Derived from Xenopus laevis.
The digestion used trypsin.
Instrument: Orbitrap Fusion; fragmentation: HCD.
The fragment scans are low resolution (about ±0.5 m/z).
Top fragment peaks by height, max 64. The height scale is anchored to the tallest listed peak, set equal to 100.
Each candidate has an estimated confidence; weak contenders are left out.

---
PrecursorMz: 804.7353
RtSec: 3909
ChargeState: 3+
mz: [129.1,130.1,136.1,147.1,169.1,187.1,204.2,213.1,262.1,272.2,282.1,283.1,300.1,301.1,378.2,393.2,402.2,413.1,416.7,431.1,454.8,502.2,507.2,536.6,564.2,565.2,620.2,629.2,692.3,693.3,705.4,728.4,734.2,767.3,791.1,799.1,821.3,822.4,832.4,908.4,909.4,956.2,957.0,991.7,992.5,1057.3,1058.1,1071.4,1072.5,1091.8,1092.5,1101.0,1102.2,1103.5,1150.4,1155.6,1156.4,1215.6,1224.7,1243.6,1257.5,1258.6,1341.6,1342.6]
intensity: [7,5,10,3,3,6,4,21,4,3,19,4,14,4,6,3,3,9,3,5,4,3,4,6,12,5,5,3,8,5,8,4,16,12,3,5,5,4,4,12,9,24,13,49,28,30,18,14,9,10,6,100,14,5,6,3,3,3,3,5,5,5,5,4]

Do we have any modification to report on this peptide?
Yes, report acetylation on the N-terminus.

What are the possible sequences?
(ac)-AVSMACARPLISVYSEKGESSGK
P(correct): 0.99

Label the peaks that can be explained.
129.1 y1-18
136.1 immonium Y
147.1 y1
187.1 y2-17
204.2 y2
213.1 b2
272.2 a3
282.1 b3-18
300.1 b3
378.2 y4
413.1 b4-18
416.7 b8^2
431.1 b4
454.8 y9^2
502.2 b5
507.2 y5
564.2 y6
565.2 y6 iso1
629.2 y12^2
692.3 y7
734.2 y21^3
767.3 y22^3
791.1 y15^2
821.3 y8
822.4 y8 iso1
832.4 b8
908.4 y9
909.4 y9 iso1
956.2 y18^2
991.7 y19^2
1057.3 y20^2
1071.4 y10
1072.5 y10 iso1
1091.8 y21-18^2
1101.0 y21^2
1155.6 b11
1224.7 b12-18
1257.5 y12
1258.6 y12 iso1
1341.6 b13
1342.6 b13 iso1

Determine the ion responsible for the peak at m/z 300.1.
The peak at m/z 300.1 is the ion b3, which here means the first 3 residues (AVS), charge 1+.

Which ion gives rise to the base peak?
The signal at m/z 1101.0 corresponds to y21^2, namely the last 21 residues (SMACARPLISVYSEKGESSGK), charge 2+.